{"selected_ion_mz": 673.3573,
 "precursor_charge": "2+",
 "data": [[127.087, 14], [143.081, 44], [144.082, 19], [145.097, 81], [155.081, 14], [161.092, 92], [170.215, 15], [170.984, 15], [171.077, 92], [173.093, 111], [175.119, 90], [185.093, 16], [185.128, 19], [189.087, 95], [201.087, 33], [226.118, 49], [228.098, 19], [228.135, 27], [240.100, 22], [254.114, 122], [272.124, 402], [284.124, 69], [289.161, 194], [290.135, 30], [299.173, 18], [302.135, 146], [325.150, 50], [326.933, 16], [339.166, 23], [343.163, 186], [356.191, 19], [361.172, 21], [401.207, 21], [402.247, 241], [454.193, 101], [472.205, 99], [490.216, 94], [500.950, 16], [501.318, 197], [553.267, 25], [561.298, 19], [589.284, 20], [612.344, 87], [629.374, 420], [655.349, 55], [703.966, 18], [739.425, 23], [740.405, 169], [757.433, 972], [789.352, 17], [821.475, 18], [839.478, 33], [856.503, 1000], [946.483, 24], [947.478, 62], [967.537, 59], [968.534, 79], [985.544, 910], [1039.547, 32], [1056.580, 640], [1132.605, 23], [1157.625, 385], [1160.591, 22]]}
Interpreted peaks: 145.10 int TA-28 | 155.08 int TA-18 | 161.09 a2 | 171.08 b2-18 | 173.09 int TA | 175.12 y1 | 189.09 b2 | 201.09 int AE | 228.14 int VQ | 272.12 b3-18 | 284.12 int TAE-18 | 289.16 y2 | 290.14 b3 | 302.14 int TAE | 343.16 b4-18 | 356.19 int VQQ | 361.17 b4 | 401.21 int TAEV | 402.25 y3 | 472.21 b5-18 | 490.22 b5 | 501.32 y4 | 589.28 b6 | 612.34 y5-17 | 629.37 y5 | 740.41 y6-17 | 757.43 y6 | 839.48 y7-17 | 856.50 y7 | 967.54 y8-18 | 985.54 y8 | 1039.55 b10-18 | 1056.58 y9 | 1157.63 y10
Top hit: STTAEVQQVLNR
Conf.: 99%
Next best: none found
Modifications: none
Elemental formula: C55H96N18O21
Precursor mass error: +0.2 ppm
Residues the ladder does not order: S1-T2

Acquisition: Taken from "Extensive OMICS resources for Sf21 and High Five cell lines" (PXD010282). Species in the dataset: Spodoptera frugiperda and Trichoplusia ni. Peptides were generated by digestion with trypsin. These are deconvoluted peaks, so an ion of higher charge, the precursor included, can appear at its 1+ m/z.